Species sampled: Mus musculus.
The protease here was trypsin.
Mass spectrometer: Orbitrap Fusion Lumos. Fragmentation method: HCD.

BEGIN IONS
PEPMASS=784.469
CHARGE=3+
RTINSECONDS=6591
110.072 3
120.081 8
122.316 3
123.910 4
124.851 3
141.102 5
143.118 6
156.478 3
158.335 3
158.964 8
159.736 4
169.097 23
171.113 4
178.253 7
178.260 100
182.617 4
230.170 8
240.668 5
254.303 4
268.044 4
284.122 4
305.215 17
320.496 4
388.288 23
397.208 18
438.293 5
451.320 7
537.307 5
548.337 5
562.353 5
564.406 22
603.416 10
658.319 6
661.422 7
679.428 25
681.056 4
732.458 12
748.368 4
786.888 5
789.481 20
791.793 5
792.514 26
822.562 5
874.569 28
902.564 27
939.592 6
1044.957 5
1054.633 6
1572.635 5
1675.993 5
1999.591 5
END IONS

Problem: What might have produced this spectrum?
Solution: {"GLK[+304.2071]EGIPALDNFLDK[+304.2071]L": "secure"}

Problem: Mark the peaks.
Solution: y2+ = 564.406, y3+ = 679.428, y4+ = 792.514, y5+ = 939.592, b2+ = 171.113, b3+ = 603.416, b4+ = 732.458, b5+ = 789.481, b6+ = 902.564, y3-H2O+ = 661.422, a2+ = 143.118, a6+ = 874.569, internal EGIP = 397.208, internal PALDNF = 658.319, imm. F = 120.081, intact tag = 305.215

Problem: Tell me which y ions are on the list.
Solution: y2, y3, y4 and y5.

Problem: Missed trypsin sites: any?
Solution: 2 missed, following K3 and K15.

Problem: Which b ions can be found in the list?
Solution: b2, b3, b4, b5 and b6.